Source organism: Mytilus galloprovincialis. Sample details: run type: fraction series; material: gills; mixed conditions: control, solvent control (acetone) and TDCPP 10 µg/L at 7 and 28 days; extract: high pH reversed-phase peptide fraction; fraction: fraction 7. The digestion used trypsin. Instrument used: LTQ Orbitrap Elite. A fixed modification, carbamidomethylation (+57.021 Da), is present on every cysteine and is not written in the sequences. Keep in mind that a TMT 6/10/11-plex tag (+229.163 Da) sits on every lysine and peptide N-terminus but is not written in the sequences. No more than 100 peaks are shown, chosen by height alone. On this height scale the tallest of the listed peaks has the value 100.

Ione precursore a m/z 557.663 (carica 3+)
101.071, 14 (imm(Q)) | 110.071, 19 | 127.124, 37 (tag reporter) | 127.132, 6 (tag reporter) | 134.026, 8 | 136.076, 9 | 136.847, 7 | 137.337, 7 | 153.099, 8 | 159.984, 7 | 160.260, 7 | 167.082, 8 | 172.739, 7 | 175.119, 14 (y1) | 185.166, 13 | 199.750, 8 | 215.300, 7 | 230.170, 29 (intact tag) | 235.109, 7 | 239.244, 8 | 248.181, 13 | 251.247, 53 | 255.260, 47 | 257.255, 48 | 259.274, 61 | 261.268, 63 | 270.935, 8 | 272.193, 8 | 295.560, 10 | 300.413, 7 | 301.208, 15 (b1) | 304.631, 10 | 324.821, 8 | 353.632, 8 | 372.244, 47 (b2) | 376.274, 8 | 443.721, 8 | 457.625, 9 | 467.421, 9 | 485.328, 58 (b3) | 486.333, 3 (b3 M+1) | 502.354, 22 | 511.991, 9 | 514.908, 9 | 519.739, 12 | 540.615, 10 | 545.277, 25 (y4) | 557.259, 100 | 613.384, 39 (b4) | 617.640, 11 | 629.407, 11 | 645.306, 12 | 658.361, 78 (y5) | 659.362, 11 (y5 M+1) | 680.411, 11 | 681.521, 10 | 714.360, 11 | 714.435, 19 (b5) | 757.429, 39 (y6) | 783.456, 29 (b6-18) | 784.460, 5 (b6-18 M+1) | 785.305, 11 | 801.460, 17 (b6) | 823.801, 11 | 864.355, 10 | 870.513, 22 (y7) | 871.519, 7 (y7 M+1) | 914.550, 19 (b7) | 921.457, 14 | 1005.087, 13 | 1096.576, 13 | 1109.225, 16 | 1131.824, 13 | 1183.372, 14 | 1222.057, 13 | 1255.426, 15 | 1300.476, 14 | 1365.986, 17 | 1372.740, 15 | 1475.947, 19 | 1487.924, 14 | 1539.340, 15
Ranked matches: {"AALQTSLVIQQNR": "99%"}
Modifications: only the fixed ones
Formula: C69[13C]4H128N21[15N]O22
Monoisotopic mass: 1669.9678 Da
Share of listed intensity explained: 35%
Cleavages seen: 10 of 12
Protein's organism: Mytilus galloprovincialis
Residues the ladder does not order: Q10-N12